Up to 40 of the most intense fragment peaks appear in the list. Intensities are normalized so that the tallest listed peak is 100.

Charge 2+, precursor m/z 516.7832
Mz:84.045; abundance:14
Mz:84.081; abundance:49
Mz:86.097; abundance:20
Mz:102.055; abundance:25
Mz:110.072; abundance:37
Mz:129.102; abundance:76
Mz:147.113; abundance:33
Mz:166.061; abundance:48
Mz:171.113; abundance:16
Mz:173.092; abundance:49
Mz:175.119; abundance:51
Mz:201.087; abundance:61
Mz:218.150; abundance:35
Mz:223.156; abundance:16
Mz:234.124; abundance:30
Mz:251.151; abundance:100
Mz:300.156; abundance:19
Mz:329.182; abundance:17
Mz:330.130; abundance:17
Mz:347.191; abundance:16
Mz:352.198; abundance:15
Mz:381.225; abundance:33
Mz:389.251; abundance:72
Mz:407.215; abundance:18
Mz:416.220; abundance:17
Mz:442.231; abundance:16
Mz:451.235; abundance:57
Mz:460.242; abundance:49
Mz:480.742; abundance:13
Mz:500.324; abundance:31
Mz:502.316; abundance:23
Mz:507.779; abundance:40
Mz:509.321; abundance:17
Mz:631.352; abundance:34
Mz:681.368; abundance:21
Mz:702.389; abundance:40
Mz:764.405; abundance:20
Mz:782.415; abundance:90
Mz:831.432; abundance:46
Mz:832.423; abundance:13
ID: IHTGDKPHK (0.99)
Molecular formula: C45H73N15O13
Observed mass: 1031.552 Da
Annotation:
- imm(K-NH3), 84.081
- imm(L/I), 86.097
- imm(H), 110.072
- y1-H2O, 129.102
- y1, 147.113
- a2, 223.156
- b2, 251.151
- b3, 352.198
- y3, 381.225
- y8-H2O++, 451.235
- y8++, 460.242
- precursor-H2O++, 507.779
- y4, 509.321
- y6, 681.368
- y7-H2O, 764.405
- y7, 782.415

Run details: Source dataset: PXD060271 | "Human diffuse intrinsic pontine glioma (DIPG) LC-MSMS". Source species: Homo sapiens. Whole cell lysates pulled down with anti-Flag affinity gel; eluates run on SDS-PAGE, Coomassie-stained, all bands excised and in-gel digested; LC-MS/MS on Q Exactive HF; proteins searched against human UniProt at 1% FDR. The sample was digested using trypsin. The instrument was Q Exactive HF, and the fragmentation method was HCD.